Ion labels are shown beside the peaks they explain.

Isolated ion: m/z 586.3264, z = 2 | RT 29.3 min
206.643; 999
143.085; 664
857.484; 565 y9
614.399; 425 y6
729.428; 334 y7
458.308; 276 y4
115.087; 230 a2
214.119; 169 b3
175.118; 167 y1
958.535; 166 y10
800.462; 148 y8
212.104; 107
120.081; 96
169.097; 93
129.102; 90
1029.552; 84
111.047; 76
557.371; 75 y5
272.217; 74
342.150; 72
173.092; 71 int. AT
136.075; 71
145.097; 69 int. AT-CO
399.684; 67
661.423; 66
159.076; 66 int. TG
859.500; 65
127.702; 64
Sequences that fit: {"AAATGADGVGLLR": "99%"}
Mods: none | Formula: C49H86N16O17 | Monoisotopic mass: 1170.6357 Da | Precursor error: +2.2 ppm | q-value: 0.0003 | Protein's organism: Pyrococcus furiosus | Neutral mass: 1170.638 Da | Residues whose order the peaks leave open: G10-L12

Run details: Species sampled: Pyrococcus furiosus. Sample conditions: strain: HisOnly; material: His-tag affinity eluate from cell lysate; genotype: plasmid expressing 6xHis-tag only; treatment: pulldown bait: His-tag only (control); time: 12 hours growth; medium: half-strength SME with yeast extract, peptone, pyruvate; setting: 95 °C, anaerobic. Proteins were subjected to digestion with trypsin. Data were collected on Q Exactive HF.